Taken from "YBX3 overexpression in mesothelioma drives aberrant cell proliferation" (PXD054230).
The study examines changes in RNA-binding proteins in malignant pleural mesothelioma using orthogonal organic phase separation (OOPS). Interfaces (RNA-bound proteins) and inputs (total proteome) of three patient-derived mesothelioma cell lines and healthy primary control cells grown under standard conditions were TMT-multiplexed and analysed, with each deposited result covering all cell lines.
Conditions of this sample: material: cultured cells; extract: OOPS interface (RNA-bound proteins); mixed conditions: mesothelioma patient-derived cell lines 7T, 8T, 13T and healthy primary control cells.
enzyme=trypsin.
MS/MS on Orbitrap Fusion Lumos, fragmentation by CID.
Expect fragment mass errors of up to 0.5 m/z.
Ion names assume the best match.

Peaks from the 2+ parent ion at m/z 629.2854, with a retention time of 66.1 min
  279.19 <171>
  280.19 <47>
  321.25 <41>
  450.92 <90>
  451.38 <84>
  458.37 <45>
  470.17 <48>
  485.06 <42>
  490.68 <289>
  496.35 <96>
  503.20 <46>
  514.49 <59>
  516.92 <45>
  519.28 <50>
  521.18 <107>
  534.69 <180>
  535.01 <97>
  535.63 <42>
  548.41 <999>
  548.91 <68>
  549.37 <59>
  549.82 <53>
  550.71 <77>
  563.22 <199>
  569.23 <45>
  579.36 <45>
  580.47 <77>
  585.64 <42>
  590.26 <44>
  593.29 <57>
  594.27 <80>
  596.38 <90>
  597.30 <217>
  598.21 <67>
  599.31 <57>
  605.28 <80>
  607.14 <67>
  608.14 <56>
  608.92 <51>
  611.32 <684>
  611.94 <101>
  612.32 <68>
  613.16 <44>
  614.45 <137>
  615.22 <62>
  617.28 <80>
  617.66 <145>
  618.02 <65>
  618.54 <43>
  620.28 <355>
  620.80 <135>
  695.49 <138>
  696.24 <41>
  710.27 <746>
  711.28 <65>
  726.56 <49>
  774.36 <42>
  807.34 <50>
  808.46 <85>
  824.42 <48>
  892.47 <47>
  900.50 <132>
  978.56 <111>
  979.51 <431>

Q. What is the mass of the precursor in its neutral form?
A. 1256.556 Da = 2 × (m/z − 1.00728).

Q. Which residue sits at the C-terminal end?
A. K = lysine.

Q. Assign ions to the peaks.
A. 451.38: y1; 548.41: y2; 695.49: y3; 824.42: y4; 535.01: y6^2; 563.22: b4; 710.27: b5; 807.34: b6; 620.28: p-H2O^2; 711.28: b5 iso1

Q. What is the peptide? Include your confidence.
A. (ac)-M(ox)EDEM(ox)PK(tmtpro)
Match probability: 0.99
Other candidates: none in contention

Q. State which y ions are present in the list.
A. y1, y2, y3, y4 and y6.